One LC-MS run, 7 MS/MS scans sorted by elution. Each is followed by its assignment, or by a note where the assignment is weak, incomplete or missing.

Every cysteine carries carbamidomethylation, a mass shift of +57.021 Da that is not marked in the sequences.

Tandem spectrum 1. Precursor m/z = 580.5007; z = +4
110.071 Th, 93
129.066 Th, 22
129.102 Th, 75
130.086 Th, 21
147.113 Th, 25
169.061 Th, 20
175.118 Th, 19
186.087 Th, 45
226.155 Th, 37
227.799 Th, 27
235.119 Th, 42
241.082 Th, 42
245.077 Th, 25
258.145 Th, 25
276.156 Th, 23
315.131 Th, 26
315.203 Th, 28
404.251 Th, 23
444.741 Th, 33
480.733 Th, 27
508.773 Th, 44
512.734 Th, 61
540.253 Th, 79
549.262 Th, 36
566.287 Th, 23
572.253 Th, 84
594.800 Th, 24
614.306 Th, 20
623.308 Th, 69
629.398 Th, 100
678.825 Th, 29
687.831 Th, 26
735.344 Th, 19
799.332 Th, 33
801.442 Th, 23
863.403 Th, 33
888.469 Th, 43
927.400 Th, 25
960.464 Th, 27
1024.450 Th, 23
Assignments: 147.113 is y1 | 276.156 is y2 | 404.251 is y3 | 629.398 is y5 | 315.203 is y5^2+ | 801.442 is y7 | 444.741 is y8^2+ | 508.773 is y10^2+ | 566.287 is y11^2+ | 594.800 is y12^2+ | 623.308 is y13^2+ | 687.831 is y14^2+ | 186.087 is b2 | 315.131 is b3 | 129.102 is y1-H2O | 130.086 is y1-NH3 | 258.145 is y2-H2O | 614.306 is y13-H2O^2+ | 678.825 is y14-H2O^2+ | 169.061 is b2-NH3 | 129.066 is internal-GA | 226.155 is internal-PK | 245.077 is internal-ED
Candidate: ANEEDEQEEGGDGASGDPKKEK (prob. 99%)
Calculated mass: 2317.9782 Da
Precursor error: -1.9 ppm
Backbone bonds with an ion: 13 of 21

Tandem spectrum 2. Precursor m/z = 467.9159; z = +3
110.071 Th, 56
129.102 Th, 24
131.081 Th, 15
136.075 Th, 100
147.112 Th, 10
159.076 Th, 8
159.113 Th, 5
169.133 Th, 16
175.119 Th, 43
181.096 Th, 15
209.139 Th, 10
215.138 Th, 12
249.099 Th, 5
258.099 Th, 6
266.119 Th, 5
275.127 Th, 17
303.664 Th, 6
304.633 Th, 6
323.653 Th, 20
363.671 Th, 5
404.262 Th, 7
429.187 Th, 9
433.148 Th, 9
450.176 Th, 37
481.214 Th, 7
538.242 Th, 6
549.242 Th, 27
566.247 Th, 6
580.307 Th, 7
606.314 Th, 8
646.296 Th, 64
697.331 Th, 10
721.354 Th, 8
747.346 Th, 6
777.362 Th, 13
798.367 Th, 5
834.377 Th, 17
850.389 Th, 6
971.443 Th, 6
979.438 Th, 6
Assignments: 147.112 is y1 | 580.307 is y10^2+ | 129.102 is y1-H2O | 215.138 is a2
Candidate: LEGDNIQDKNKK (prob. 60%)
Probable co-eluting peptide: YQHHSTPVCDR, charge 3, m/z 467.21; its peaks: 175.119 is y1 | 429.187 is b3 | 450.176 is y3 | 549.242 is y4 | 566.247 is b4 | 646.296 is y5 | 747.346 is y6 | 834.377 is y7 | 971.443 is y8

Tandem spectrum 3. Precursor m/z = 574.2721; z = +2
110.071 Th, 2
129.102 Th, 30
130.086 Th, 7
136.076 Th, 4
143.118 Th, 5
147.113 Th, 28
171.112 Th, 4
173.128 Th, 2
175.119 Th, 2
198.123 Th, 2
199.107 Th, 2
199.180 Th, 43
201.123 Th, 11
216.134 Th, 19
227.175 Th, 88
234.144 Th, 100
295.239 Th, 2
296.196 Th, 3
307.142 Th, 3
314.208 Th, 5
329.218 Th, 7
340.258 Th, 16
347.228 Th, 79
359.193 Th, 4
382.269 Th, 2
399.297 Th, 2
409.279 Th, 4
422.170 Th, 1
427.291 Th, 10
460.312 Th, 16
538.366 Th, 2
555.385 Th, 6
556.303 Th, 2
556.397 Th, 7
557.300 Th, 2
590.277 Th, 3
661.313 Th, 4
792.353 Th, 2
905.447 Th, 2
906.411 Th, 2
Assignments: 147.113 is y1 | 359.193 is y3 | 590.277 is y6 | 661.313 is y7 | 792.353 is y8 | 171.112 is b2 | 129.102 is y1-H2O | 130.086 is y1-NH3 | 143.118 is a2
Candidate: GLANMASGSPDK (prob. 90%)
Calculated mass: 1146.5339 Da
Precursor error: -3.7 ppm
Backbone bonds with an ion: 6 of 11

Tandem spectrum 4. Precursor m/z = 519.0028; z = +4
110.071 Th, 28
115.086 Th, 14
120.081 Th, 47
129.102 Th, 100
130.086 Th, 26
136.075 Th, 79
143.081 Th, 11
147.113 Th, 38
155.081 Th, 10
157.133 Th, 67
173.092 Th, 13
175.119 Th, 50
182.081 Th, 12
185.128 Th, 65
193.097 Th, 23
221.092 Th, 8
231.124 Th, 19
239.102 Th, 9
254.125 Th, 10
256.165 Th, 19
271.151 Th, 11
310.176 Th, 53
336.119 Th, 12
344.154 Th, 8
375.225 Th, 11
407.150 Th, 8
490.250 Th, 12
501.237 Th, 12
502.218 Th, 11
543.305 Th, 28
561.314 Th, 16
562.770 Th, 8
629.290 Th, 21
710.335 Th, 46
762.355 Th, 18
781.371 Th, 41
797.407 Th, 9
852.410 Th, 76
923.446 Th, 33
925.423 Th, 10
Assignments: 147.113 is y1 | 310.176 is y2 | 629.290 is y5 | 375.225 is b7^2+ | 129.102 is y1-H2O | 130.086 is y1-NH3 | 561.314 is b5-H2O | 562.770 is b10-H2O^2+ | 173.092 is a2 | 336.119 is internal-GYD | 110.071 is imm. H | 120.081 is imm. F | 136.075 is imm. Y
Candidate: EAIKHIGYDDSSKGFDYK (prob. 60%)

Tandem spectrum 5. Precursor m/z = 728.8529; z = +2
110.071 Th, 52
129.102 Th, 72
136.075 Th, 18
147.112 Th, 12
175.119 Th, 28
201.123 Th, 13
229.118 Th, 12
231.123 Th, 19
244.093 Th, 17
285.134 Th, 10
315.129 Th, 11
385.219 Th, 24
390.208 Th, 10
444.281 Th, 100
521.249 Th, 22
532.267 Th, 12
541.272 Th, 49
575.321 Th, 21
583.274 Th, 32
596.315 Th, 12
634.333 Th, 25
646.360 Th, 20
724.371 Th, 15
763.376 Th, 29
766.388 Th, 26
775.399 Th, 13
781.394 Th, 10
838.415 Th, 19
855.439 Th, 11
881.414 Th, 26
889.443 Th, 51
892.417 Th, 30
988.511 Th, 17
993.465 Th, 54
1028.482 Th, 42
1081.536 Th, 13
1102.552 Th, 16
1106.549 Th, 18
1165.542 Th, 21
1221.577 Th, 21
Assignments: 175.119 is y1 | 766.388 is y5 | 881.414 is y6 | 1028.482 is y7 | 1165.542 is y8 | 583.274 is y8^2+ | 110.071 is imm. H | 136.075 is imm. Y
Candidate: YKHFDWLYER (prob. 98%)
Calculated mass: 1455.6935 Da
Precursor error: -1.6 ppm
Backbone bonds with an ion: 5 of 9
Probable co-eluting peptide: IRDPNQGGKDITEEIMSGAR, charge 3, m/z 729.70; its peaks: 385.219 is b3 | 390.208 is y4 | 521.249 is y5 | 596.315 is b5 | 634.333 is y6 | 724.371 is b6 | 763.376 is y7 | 781.394 is b7 | 838.415 is b8 | 892.417 is y8 | 993.465 is y9 | 1081.536 is b10 | 1106.549 is y10 | 1221.577 is y11

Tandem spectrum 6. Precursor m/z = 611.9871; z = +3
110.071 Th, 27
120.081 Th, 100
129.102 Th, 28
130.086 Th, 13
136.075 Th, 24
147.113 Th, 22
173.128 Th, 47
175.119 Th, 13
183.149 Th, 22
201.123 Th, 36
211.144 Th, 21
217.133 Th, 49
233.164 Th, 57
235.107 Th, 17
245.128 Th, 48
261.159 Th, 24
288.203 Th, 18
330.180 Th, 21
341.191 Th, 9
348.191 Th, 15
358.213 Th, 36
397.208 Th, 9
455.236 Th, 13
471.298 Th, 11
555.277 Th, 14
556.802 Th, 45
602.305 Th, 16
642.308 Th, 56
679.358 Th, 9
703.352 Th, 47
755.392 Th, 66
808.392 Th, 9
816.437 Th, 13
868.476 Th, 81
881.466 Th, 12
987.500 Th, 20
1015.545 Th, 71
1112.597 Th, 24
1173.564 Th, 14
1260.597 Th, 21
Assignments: 147.113 is y1 | 341.191 is y3 | 455.236 is y4 | 602.305 is y5 | 703.352 is y6 | 816.437 is y7 | 987.500 is y9 | 1173.564 is y11 | 1260.597 is y12 | 261.159 is b2 | 348.191 is b3 | 129.102 is y1-H2O | 130.086 is y1-NH3 | 330.180 is b3-H2O | 233.164 is a2 | 110.071 is imm. H | 120.081 is imm. F
Candidate: IFSLLSGEGNITFNGHK (prob. 99%)
Calculated mass: 1832.9421 Da
Precursor error: -1.4 ppm
Backbone bonds with an ion: 11 of 16

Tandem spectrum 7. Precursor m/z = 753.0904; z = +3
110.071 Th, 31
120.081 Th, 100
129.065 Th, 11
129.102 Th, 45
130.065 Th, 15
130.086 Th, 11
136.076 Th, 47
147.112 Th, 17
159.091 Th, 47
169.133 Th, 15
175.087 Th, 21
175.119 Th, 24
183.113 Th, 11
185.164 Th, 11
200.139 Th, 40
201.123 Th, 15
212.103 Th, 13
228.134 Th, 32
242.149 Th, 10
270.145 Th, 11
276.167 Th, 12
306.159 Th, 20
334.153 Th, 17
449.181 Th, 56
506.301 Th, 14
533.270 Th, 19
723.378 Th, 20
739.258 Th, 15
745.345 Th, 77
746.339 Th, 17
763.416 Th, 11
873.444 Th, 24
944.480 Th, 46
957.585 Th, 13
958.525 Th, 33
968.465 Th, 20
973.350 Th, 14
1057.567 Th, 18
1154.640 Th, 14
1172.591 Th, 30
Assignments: 147.112 is y1 | 958.525 is y9 | 1154.640 is y11 | 228.134 is b2 | 129.102 is y1-H2O | 130.086 is y1-NH3 | 200.139 is a2 | 159.091 is imm. W
Candidate: NILPPTPIWAPVPNLSAELSK (prob. 60%)

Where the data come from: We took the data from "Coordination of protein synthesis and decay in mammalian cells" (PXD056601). organism=Mus musculus. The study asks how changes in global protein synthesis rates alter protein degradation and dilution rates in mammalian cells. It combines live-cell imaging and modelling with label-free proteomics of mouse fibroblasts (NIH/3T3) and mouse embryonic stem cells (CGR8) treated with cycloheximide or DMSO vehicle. Protease used: trypsin. Peptides were fragmented with HCD and the spectra were recorded on Orbitrap Exploris 480.